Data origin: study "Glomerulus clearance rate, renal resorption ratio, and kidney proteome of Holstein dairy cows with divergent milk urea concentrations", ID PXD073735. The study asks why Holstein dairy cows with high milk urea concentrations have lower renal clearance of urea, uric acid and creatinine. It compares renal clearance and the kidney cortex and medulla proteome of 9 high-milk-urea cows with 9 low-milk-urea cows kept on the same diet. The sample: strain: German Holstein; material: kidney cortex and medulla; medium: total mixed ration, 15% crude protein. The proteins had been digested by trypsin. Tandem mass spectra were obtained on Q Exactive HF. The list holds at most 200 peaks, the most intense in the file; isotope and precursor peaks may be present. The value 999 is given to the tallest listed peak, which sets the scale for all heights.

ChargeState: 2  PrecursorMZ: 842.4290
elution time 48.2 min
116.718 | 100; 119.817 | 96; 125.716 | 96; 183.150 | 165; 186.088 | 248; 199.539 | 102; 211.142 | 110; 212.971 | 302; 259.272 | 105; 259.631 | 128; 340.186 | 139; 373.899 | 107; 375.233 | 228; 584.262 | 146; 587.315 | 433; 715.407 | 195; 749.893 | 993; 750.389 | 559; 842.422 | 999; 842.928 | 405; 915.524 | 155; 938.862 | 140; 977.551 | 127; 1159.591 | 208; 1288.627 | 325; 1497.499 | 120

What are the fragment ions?
183.150 int PL-CO, 186.088 b2, 211.142 int PL, 340.186 int PLE, 375.233 y3, 587.315 y5, 715.407 y6, 749.893 y13++, 750.389 y13++ 13C, 915.524 y8, 1159.591 y10, 1288.627 y11

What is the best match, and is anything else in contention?
ANPLEEN(deam)SLKPDSLR
Assignment confidence: 0.98

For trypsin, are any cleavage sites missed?
No.

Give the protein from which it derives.
NADP-dependent oxidoreductase domain-containing protein (LOC788425, A0A3Q1MMT0), residues 83 to 97; the same sequence is also encoded elsewhere (other genes: 1).

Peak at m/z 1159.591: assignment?
m/z 1159.591 is assigned as y10, that is, the last 10 residues (ENSLKPDSLR), charge 1+.